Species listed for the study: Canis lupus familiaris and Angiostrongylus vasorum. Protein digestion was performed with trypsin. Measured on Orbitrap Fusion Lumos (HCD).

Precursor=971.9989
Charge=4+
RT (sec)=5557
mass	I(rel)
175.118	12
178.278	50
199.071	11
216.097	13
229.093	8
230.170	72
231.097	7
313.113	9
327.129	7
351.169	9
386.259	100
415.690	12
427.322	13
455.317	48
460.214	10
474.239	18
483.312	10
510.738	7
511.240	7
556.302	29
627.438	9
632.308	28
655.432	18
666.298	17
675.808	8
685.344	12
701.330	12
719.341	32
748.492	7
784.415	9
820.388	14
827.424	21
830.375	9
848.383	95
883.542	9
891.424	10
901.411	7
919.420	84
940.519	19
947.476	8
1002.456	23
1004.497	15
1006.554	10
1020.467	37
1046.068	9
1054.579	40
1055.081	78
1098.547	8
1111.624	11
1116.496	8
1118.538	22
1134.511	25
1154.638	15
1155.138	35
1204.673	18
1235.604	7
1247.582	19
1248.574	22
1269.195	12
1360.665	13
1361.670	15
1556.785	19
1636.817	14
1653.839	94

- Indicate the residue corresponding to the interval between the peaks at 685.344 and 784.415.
  That is a gap of 99.071, so it matches valine (V) (residue mass 99.068).

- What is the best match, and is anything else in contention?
  [TMT6plex]-EDTGSEATNNTEVSLPK[TMT6plex]PPVIENGYVEHMIR
ID confidence: very high, 99%

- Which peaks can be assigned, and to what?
  y1 175.118; TN internal 216.097; NN internal 229.093; whole tag 230.170; TE internal 231.097; PK[TMT6plex]-CO internal 427.322; PK[TMT6plex] internal 455.317; b2 474.239; y4 556.302; b4 632.308; SLPK[TMT6plex] internal 655.432; y5 685.344; b5-H2O 701.330; b5 719.341; PK[TMT6plex]PPV internal 748.492; y6 784.415; a6 820.388; y14²⁺ 827.424; b6-H2O 830.375; b6 848.383; a7 891.424; b7-H2O 901.411; b7 919.420; y7 947.476; b8-H2O 1002.456; y8 1004.497; b8 1020.467; y16-NH3²⁺ 1046.068; y16²⁺ 1054.579; y16²⁺ iso1 1055.081; b9-H2O 1116.496; y9 1118.538; b9 1134.511; y18²⁺ 1154.638; y18²⁺ iso1 1155.138; y10 1247.582; y11 1360.665; y11 iso1 1361.670; y13 1556.785; y14-NH3 1636.817; y14 1653.839

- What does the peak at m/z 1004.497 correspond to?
  That peak, m/z 1004.497, is y8: the last 8 residues (GYVEHMIR), charge 1+.

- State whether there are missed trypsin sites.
  None present.